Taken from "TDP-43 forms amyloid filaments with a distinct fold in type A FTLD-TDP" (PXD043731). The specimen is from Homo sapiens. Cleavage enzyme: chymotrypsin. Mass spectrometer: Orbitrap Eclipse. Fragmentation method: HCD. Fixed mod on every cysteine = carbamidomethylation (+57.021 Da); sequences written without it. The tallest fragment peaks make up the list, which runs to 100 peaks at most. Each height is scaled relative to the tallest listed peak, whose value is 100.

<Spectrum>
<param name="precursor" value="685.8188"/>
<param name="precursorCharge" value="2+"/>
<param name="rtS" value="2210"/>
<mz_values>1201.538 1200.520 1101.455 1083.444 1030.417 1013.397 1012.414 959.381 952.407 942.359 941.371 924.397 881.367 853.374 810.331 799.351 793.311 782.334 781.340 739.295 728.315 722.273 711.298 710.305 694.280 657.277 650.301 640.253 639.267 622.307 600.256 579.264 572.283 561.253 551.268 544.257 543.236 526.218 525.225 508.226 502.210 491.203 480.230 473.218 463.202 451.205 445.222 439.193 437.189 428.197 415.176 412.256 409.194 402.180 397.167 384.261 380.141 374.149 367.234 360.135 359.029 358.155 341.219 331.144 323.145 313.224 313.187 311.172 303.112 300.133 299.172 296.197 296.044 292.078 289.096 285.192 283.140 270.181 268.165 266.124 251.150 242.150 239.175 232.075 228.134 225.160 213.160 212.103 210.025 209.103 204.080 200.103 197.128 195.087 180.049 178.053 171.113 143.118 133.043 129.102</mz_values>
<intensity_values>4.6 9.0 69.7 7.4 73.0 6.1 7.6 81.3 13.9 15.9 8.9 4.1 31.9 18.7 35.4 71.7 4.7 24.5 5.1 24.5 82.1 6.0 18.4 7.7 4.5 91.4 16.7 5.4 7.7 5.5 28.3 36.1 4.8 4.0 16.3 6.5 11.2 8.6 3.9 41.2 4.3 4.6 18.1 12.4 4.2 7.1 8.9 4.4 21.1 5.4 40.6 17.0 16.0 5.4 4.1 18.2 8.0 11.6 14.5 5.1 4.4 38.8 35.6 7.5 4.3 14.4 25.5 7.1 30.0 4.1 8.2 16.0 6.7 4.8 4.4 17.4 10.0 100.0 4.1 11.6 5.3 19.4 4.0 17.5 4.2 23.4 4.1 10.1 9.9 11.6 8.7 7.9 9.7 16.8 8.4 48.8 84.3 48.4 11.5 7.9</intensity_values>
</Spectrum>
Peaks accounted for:
* 270.18 = b3
* 657.28 = y7
* 171.11 = b2
* 728.32 = y8
* 959.38 = y10
* 1030.42 = y11
* 799.35 = y9
* 1101.46 = y12
* 143.12 = a2
* 415.18 = y4
* 358.16 = y3
* 341.22 = b4
* 303.11 = internal AAC
* 600.26 = y6
* 242.15 = internal VAA
* 384.26 = a5
* 232.08 = internal AC
* 412.26 = b5
* 195.09 = internal GH
* 942.36 = y10-NH3
* 313.22 = a4
* 374.15 = internal AACA
* 266.12 = internal GHA
* 209.10 = internal HA
* 133.04 = imm(C(cam))
* 543.24 = y5
* 1200.52 = y13
* 204.08 = internal AC-CO
* 200.10 = internal AAG
* 1013.40 = y11-NH3
* 640.25 = y7-NH3
* 402.18 = internal VAAC
* 360.14 = internal CAAG
* 572.28 = b6
* 323.15 = internal QGH
* 213.16 = internal LV
* 397.17 = y4-H2O
ID: GLVAACAAGGQGHAM - 99%
Modifications: only the fixed ones
Calculated mass: 1369.6231 Da
Explained intensity: 60%
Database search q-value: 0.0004
Protein: Trifunctional enzyme subunit beta, mitochondrial (HADHB, P55084)
Neutral mass: 1369.623 Da
Residues the ladder does not order: G1-L2, H13-M15